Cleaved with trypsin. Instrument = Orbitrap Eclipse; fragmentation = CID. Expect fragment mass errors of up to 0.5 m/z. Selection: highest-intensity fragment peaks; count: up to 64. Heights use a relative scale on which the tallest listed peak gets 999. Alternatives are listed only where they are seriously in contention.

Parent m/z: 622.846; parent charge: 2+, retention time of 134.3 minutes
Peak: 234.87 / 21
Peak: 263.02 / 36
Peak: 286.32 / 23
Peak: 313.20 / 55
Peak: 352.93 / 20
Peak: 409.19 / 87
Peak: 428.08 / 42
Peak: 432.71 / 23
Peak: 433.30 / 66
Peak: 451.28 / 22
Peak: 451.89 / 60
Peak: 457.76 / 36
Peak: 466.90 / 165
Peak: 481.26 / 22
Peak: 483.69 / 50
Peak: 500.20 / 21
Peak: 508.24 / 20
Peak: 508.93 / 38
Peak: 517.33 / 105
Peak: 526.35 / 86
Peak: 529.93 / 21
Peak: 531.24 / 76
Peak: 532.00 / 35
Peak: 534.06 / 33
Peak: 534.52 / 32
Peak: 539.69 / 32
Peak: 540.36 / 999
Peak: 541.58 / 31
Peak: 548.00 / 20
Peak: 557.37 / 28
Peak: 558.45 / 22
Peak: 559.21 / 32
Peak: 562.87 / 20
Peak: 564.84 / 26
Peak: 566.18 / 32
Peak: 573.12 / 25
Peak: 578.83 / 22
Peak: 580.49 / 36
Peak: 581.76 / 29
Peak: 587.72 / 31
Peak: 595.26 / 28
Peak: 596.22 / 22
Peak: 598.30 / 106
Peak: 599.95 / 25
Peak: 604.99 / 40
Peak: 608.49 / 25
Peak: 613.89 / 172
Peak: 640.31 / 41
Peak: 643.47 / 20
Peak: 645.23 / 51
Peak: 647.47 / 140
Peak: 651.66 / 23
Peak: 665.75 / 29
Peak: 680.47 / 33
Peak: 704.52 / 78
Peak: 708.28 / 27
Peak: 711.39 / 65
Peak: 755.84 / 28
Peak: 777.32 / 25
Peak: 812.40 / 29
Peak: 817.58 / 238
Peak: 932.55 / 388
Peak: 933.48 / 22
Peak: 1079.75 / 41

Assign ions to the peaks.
{"313.20": "y2", "433.30": "b1", "517.33": "b2-NH3", "598.30": "y5", "613.89": "p-H2O++", "647.47": "b3", "704.52": "b4", "711.39": "y6", "812.40": "y7", "817.58": "b5", "932.55": "b6", "933.48": "b6 isotope", "1079.75": "b7"}

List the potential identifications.
[+304.2071]-QTIGLDFF
Probability: 99%
Lower-ranked matches: n/a

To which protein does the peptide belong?
Ras-related protein Rab-28 (Rab28, Q99KL7), residues 43 to 50.

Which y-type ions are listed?
y2, y5, y6 and y7.